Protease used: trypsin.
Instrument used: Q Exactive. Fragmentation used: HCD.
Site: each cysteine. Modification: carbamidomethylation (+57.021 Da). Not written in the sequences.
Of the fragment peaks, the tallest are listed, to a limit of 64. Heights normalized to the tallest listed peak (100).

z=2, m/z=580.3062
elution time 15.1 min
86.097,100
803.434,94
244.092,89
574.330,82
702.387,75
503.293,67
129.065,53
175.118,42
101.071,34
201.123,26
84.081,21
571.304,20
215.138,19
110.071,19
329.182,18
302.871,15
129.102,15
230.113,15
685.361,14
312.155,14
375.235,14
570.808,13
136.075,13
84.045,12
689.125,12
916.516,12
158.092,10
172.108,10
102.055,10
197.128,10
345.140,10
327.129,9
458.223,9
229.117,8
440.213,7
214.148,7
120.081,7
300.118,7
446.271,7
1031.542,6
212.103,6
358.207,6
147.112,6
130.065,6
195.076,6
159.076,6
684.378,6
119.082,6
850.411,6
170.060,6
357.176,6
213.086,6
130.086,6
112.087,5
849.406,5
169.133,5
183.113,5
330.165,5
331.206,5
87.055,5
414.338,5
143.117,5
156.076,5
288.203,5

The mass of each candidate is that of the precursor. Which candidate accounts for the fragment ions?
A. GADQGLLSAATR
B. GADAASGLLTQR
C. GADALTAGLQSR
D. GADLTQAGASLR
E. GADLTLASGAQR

Answer: D
Count of matched b and y ions: 5 for A, 5 for B, 6 for C, 14 for D and 10 for E.

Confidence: 99%
Fragment annotation: 175.118 = y1 | 288.203 = y2 | 375.235 = y3 | 446.271 = y4 | 503.293 = y5 | 574.330 = y6 | 702.387 = y7 | 803.434 = y8 | 916.516 = y9 | 1031.542 = y10 | 129.065 = b2 | 244.092 = b3 | 357.176 = b4 | 458.223 = b5 | 158.092 = y1-NH3 | 358.207 = y3-NH3 | 684.378 = y7-H2O | 685.361 = y7-NH3 | 440.213 = b5-H2O | 101.071 = a2 | 329.182 = a4 | 571.304 = precursor-H2O^2+ | 159.076 = int. AS | 183.113 = int. SL-H2O | 197.128 = int. LT-H2O | 201.123 = int. SL | 212.103 = int. TQ-H2O | 215.138 = int. LT | 229.117 = int. DL | 230.113 = int. TQ | 312.155 = int. DLT-H2O | 330.165 = int. DLT | 84.045 = imm. Q-NH3 | 86.097 = imm. L/I | 112.087 = imm. R-NH3